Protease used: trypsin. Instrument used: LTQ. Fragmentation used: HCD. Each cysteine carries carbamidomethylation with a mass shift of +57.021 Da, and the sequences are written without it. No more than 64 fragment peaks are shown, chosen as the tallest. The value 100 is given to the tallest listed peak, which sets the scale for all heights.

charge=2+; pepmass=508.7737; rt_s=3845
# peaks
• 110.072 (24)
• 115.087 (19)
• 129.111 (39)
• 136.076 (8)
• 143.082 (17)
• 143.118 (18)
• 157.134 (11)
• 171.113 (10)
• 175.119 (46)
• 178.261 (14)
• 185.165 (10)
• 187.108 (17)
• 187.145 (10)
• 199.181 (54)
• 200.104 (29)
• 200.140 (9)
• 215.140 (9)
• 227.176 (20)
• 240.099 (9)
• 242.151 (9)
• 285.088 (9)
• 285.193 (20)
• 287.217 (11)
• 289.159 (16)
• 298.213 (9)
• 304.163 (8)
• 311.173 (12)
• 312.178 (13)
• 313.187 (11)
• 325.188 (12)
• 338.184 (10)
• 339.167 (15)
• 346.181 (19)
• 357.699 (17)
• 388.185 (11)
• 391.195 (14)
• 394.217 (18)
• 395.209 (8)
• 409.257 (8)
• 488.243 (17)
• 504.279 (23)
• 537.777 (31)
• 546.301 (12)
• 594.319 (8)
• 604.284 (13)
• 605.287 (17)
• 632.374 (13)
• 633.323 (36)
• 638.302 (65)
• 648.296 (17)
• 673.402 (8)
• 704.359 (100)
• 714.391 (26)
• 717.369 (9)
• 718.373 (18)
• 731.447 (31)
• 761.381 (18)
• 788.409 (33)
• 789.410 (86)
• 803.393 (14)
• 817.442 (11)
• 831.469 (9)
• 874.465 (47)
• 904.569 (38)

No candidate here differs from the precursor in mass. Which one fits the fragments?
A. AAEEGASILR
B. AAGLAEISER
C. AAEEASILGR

B, peptide AAGLAEISER.

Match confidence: 99%
Peak assignments: 175.119 y1 +R, 304.163 y2 +E, 391.195 y3 +S, 504.279 y4 +I, 633.323 y5 +E, 704.359 y6 +A, 817.442 y7 +L, 874.465 y8 +G, 143.082 b2 +AA, 200.104 b3 +G, 313.187 b4 +L, 115.087 a2, 285.193 a4, 242.151 AGL internal